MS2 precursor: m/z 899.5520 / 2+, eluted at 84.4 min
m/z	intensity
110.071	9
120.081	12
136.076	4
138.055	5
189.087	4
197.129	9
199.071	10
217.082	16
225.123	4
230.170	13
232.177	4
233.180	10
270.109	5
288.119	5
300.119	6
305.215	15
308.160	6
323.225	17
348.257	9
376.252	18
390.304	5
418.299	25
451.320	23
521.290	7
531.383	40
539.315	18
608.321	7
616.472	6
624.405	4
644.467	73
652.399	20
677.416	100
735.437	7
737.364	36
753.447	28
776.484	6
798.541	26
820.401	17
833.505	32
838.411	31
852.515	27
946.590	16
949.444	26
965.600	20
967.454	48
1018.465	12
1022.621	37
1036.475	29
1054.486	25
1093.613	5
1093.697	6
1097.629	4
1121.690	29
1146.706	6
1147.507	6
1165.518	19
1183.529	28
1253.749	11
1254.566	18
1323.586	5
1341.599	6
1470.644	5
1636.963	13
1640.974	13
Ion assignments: y1 = 451.320 | y3 = 677.416 | y4 = 776.484 | y5 = 833.505 | y6 = 946.590 | y8 = 1146.706 | b1 = 376.252 | b2 = 539.315 | b3 = 652.399 | b4 = 753.447 | b5 = 852.515 | b6 = 965.600 | b7 = 1022.621 | b8 = 1121.690 | b4-H2O = 735.437 | a1 = 348.257 | a3 = 624.405 | a8 = 1093.697 | imm. Y = 136.076 | whole tag = 305.215
Top hit: [TMTpro]-AYLTVLGVPEK[TMTpro] (prob. 0.99)
Elemental formula: C72[13C]14H142N14[15N]4O22; Monoisotopic mass: 1797.0897 Da; Mass error: -0.1 ppm; Organism: Rattus norvegicus; Precursor neutral mass: 1797.089 Da

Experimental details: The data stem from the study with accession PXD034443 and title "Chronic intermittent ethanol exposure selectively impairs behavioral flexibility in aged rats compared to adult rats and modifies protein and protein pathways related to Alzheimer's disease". The sample comes from Rattus norvegicus. Sample details: material: hippocampus; time: aged (70 weeks old at start); tmt mix: ethanol gavage and water gavage rats; fraction: 5. Digestion of the proteins employed trypsin. The spectra were recorded on Q Exactive HF.